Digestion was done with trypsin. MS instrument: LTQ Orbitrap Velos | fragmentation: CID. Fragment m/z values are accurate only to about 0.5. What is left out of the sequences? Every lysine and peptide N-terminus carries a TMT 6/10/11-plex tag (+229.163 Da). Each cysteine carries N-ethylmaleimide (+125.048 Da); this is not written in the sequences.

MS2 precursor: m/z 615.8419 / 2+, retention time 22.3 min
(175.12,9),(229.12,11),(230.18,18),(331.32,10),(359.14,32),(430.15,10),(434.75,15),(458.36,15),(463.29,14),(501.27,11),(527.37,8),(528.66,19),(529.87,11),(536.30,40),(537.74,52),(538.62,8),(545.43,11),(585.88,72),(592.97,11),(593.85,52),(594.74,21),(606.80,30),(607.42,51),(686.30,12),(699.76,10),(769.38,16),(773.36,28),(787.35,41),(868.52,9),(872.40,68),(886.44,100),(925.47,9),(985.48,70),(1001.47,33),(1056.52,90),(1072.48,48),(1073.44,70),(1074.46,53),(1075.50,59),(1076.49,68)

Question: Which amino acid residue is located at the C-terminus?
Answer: R, that is, arginine.

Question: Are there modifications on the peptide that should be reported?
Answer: No modifications to list.

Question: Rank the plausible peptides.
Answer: EVCTVVAR (99%)

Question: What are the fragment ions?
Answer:
y1 175.12
y5 545.43
y6 773.36
y7 872.40
b1 359.14
b2 458.36
b3 686.30
b4 787.35
b5 886.44
b6 985.48
b7 1056.52
y2-NH3 229.12
y5-H2O 527.37
b4-H2O 769.38
a1 331.32
a2 430.15
precursor-H2O++ 606.80

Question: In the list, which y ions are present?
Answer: y1, y5, y6 and y7.

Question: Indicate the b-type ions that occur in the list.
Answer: b1, b2, b3, b4, b5, b6 and b7.

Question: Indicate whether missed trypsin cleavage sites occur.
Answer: None present.

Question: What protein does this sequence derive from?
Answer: Hexokinase-2 (Hk2, O08528), residues 821 to 828.